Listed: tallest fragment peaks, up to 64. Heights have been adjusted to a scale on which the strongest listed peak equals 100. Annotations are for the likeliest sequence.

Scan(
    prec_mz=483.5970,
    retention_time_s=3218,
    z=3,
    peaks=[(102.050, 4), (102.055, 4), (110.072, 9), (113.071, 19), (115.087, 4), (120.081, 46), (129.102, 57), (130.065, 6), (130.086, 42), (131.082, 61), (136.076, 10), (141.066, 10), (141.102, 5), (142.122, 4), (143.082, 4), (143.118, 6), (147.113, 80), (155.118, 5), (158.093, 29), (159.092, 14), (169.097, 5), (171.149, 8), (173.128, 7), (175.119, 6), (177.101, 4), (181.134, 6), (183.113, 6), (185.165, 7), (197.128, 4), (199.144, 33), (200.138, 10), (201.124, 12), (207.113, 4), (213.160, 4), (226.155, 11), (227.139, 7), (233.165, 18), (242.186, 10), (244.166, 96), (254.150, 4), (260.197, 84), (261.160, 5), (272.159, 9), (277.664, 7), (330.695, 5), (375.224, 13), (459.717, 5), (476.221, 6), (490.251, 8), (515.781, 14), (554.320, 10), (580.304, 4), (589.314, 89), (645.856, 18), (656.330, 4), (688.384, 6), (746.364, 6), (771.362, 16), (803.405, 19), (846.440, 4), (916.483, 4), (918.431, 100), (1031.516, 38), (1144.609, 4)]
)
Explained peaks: F immonium (120.081) | y1-H2O (129.102) | y1-NH3 (130.086) | a1 (131.082) | y1 (147.113) | internal-LV-CO (185.165) | internal-LV (213.160) | internal-LF-CO (233.165) | y2-H2O (242.186) | a2 (244.166) | b2-H2O (254.150) | y2 (260.197) | internal-LF (261.160) | b2 (272.159) | y3 (375.224) | y4 (490.251) | y9 2+ (515.781) | y10-H2O 2+ (580.304) | y5 (589.314) | y11 2+ (645.856)
Leading candidate: [Carbamidomethyl]-TLFGRDLVDDLK (strong)
Modifications: carbamidomethylation on the N-terminus
Molecular formula: C64H105N17O21
Monoisotopic mass: 1447.7671 Da
Precursor mass error: +1.4 ppm
Intensity explained: 58%
Backbone bonds with an ion: 8 of 11
Protein: Annexin A5 (Anxa5, P48036)
Position in protein: 57-68
Taxon: Mus musculus
Residues whose order the peaks leave open: G4-L7

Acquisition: Species listed for the study: Homo sapiens and Mus musculus. Conditions of this sample: strain: 4T1 (breast cancer cell line); material: exosomes from cell culture supernatant; extract: sequential ultracentrifugation, tryptic digest. Proteins were subjected to digestion with trypsin. Which fragmentation method? HCD.